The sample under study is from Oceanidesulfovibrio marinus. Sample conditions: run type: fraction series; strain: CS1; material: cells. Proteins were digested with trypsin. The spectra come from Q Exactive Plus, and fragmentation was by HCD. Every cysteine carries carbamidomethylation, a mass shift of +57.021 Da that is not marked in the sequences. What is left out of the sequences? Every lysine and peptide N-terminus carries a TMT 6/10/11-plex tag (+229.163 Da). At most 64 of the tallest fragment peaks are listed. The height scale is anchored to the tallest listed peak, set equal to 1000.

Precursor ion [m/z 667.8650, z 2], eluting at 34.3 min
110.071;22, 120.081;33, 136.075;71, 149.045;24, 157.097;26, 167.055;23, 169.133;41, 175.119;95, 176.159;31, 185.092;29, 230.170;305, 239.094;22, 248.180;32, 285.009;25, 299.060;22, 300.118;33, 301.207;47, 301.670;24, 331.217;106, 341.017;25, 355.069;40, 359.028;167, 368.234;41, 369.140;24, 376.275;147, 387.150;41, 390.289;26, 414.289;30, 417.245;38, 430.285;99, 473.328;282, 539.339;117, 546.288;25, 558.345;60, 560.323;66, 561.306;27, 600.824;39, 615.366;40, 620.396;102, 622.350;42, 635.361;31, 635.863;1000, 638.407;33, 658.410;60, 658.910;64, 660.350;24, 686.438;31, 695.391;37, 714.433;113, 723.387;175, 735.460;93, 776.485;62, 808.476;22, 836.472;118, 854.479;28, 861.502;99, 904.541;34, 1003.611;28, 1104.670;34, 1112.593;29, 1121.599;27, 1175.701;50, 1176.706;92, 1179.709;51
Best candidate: M[Oxidation]ALVEELER
Estimated probability: 90%
Chemical formula: C54[13C]4H100N13[15N]O19S
Explained intensity: 31%
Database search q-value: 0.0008
Residues the ladder does not order: M1-E5, L7-E8
Identified fragments:
* 175.119 = y1
* 230.170 = whole tag
* 417.245 = y3
* 546.288 = y4
* 635.863 = precursor-CH4SO++
* 854.479 = b6-CH4SO